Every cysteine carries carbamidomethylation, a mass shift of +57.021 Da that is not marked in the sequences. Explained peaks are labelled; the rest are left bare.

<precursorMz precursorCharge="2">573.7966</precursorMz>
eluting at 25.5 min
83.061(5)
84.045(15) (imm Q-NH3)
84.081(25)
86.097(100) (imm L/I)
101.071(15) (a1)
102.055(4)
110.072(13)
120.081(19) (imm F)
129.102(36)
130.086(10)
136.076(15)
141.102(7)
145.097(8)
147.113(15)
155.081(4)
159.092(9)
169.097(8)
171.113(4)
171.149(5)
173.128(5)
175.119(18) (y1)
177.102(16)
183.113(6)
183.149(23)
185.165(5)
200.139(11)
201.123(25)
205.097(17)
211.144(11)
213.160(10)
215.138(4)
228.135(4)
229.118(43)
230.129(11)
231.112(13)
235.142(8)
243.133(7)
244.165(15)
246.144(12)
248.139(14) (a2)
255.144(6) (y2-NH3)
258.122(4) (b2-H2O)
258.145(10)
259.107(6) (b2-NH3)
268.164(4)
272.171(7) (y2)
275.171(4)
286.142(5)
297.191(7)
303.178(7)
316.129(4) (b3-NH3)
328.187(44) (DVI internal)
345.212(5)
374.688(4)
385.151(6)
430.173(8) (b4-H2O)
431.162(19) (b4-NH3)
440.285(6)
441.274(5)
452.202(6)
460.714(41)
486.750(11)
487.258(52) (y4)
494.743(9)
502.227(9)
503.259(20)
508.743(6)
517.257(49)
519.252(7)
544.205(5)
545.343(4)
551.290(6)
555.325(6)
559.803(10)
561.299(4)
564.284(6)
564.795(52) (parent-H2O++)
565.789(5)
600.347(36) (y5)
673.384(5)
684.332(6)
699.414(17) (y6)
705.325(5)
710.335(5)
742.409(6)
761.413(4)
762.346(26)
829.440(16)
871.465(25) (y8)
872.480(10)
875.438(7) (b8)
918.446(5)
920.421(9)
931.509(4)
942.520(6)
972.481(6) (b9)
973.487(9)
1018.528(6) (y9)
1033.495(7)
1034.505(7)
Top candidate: QFGDVISQPR (0.99)
Elemental formula: C50H79N15O16
Calculated mass: 1145.5829 Da
Precursor error: -3.7 ppm
Protein match: Neutral ceramidase (NEZAVI_LOCUS13846, A0A9P0HPW6)
Protein's organism: Nezara viridula

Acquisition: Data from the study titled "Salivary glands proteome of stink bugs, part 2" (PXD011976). The sample derives from Nezara viridula. Salivary glands from four mature females dissected, crushed and sonicated in extraction buffer; reduced, alkylated, cleaned up with a 2D Clean-Up Kit, digested in solution with trypsin; LC-MS/MS on Q Exactive Plus, positive ion mode. The sample: material: salivary glands; sex and stage: mature female; extract: soluble protein extract, trypsin digest. Proteolysis was carried out with trypsin. Note that the instrument was Q Exactive Plus.